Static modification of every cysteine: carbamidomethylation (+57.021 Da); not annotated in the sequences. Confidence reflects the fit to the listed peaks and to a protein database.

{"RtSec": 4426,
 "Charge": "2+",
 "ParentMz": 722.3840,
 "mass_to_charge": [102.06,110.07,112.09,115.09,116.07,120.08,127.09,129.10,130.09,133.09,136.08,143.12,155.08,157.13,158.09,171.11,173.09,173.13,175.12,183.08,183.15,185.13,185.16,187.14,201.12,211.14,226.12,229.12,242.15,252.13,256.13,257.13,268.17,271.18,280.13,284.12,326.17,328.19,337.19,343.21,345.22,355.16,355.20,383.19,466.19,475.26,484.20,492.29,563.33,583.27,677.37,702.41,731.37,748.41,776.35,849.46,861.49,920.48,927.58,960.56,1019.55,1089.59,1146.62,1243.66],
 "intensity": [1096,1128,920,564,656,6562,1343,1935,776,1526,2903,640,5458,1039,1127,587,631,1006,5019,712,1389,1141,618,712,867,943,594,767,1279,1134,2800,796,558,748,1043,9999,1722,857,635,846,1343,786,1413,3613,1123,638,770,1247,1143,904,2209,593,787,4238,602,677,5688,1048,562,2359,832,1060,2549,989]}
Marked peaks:
m/z 175.12: y1
m/z 345.22: y3
m/z 492.29: y4
m/z 563.33: y5
m/z 677.37: y6
m/z 748.41: y7
m/z 861.49: y8
m/z 960.56: y9
m/z 1089.59: y10
m/z 1146.62: y11
m/z 1243.66: y12
m/z 355.16: b4
m/z 484.20: b5
m/z 583.27: b6
m/z 158.09: y1-NH3
m/z 271.18: y2-NH3
m/z 328.19: y3-NH3
m/z 475.26: y4-NH3
m/z 731.37: y7-NH3
m/z 183.08: b2-H2O
m/z 280.13: b3-H2O
m/z 466.19: b5-H2O
m/z 173.09: a2
m/z 127.09: int(PG-CO)
m/z 143.12: int(GL-CO)
m/z 155.08: int(PG)
m/z 157.13: int(LA-CO)
m/z 171.11: int(GL)
m/z 185.13: int(LA)
m/z 201.12: int(EV-CO)
m/z 229.12: int(EV)
m/z 256.13: int(TPG)
m/z 284.12: int(PGE)
m/z 383.19: int(PGEV)
m/z 102.06: immonium E
m/z 112.09: immonium R-NH3
m/z 120.08: immonium F
Best candidate: [Formyl]-ATPGEVLANAFGLR
P(correct): 80%
Could also be: none
Precursor neutral mass: 1442.753 Da

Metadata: Protease for the digest: trypsin. Peptides were fragmented with HCD.